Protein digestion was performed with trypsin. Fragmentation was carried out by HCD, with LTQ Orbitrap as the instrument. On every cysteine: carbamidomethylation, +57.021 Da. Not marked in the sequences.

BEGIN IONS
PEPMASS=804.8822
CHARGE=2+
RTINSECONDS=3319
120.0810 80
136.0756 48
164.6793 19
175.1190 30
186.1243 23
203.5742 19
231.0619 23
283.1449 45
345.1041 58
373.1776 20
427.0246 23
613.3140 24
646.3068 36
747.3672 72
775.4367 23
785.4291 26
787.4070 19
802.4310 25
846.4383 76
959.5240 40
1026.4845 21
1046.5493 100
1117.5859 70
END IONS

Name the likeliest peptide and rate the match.
1) DDNFASIVTGVEEGR (secure, 99%)

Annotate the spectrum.
120.08 -> imm(F); 175.12 -> y1; 231.06 -> b2; 345.10 -> b3; 747.37 -> y7; 846.44 -> y8; 959.52 -> y9; 1046.55 -> y10; 1117.59 -> y11

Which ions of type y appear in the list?
y1, y7, y8, y9, y10 and y11.

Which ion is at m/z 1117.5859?
Assignment for m/z 1117.5859: y11, i.e. the last 11 residues (ASIVTGVEEGR), charge 1+.

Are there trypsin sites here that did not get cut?
Count: 0.

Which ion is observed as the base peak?
The ion y10 gives the peak at m/z 1046.5493; it corresponds to the last 10 residues (SIVTGVEEGR), charge 1+.